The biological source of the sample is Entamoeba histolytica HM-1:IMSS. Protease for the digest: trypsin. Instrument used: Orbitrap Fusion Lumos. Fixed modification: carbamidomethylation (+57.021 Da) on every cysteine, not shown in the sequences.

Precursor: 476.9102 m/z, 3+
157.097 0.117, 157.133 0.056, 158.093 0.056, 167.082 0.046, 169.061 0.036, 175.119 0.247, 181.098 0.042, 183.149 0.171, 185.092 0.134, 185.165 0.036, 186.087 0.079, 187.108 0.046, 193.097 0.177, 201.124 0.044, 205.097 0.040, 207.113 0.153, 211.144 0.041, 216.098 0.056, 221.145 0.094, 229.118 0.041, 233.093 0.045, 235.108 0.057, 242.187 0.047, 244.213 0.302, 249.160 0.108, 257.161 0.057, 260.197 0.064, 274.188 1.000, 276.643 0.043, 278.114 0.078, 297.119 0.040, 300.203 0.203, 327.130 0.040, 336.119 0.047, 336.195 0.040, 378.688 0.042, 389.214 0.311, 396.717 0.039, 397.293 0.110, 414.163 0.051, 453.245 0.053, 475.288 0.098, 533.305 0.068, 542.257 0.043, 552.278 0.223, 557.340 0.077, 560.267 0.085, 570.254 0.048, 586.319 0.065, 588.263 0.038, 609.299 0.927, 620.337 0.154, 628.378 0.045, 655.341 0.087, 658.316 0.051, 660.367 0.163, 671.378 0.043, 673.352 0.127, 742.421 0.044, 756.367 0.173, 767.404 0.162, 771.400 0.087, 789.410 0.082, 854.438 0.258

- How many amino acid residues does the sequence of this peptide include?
  Peptide length = 13 residues.

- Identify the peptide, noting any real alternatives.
  1. IKEGTGSFGYDVR [99%]

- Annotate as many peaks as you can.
  y2 = 274.188, y5 = 609.299, y3 = 389.214, y1 = 175.119, y4 = 552.278, y6 = 756.367, int SF-CO = 207.113, b7 = 673.352, b7-H2O = 655.341, b6 = 586.319, y2-NH3 = 257.161, int SF = 235.108, int GTG = 216.098, y1-NH3 = 158.093, y12++ = 658.316, b2 = 242.187, int GYD = 336.119, y4++ = 276.643, y6++ = 378.688, int FG = 205.097

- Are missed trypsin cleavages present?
  Missed cleavages: 1; C-terminal to K2.

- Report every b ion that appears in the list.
  b2, b6 and b7.

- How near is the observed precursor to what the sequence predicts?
  The expected m/z is 476.9088, making the error +3.0 ppm.

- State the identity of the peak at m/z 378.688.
  Identity of m/z 378.688: y6++ - the last 6 residues (FGYDVR), charge 2+.